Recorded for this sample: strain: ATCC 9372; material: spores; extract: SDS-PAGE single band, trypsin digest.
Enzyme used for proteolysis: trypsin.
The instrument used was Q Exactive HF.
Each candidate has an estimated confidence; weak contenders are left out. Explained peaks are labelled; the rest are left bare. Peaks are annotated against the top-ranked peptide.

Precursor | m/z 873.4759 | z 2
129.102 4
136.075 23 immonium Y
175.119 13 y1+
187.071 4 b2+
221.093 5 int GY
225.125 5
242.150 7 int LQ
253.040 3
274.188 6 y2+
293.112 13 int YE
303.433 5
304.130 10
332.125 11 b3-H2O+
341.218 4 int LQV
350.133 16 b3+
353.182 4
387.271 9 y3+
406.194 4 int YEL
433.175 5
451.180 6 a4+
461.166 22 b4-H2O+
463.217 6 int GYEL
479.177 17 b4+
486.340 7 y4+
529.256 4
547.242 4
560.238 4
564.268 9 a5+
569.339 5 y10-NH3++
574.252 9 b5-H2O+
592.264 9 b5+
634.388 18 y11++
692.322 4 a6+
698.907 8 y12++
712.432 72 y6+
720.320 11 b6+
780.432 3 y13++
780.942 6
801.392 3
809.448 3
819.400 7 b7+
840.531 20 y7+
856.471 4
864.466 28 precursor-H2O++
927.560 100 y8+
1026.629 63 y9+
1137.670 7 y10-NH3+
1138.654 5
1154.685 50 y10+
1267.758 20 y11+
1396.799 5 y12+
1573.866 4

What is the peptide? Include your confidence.
1. EGYELQVSKPEVIVR | 99%

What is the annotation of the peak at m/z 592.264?
The ion observed at m/z 592.264 is b5+. It represents the first 5 residues (EGYEL), charge 1+.

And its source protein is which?
Large ribosomal subunit assembly factor BipA (bipA, A0ABM5LW21), residues 378 to 392.

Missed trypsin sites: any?
There are none.